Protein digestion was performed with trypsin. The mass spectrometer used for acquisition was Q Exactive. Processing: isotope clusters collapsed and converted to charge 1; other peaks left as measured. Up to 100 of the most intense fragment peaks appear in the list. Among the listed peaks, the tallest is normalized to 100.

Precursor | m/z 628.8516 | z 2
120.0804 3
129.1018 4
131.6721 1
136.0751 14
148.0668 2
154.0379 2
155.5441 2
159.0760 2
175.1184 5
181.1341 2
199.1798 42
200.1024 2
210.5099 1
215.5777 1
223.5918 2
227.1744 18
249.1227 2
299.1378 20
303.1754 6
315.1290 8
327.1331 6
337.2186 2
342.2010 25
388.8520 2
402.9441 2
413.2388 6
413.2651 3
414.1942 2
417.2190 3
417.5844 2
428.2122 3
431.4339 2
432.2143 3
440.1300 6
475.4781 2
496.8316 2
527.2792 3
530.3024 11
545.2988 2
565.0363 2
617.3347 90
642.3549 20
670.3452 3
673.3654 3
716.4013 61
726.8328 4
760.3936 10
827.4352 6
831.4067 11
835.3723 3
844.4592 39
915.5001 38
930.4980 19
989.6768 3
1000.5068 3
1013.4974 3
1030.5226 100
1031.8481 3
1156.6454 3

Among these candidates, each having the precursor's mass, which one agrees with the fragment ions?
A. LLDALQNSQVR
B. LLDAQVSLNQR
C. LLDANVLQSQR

LLDAQVSLNQR, listed as B.

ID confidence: 99%
Peak labels:
y1 +R: 175.1184
y2 +Q: 303.1754
y3 +N: 417.2190
y4 +L: 530.3024
y5 +S: 617.3347
y6 +V: 716.4013
y7 +Q: 844.4592
y8 +A: 915.5001
y9 +D: 1030.5226
b2 +LL: 227.1744
b3 +D: 342.2010
b4 +A: 413.2388
y7-17: 827.4352
y9-17: 1013.4974
a2: 199.1798
internal-AQ: 200.1024
internal-DAQ: 315.1290
internal-DAQV: 414.1942
internal-LDAQ: 428.2122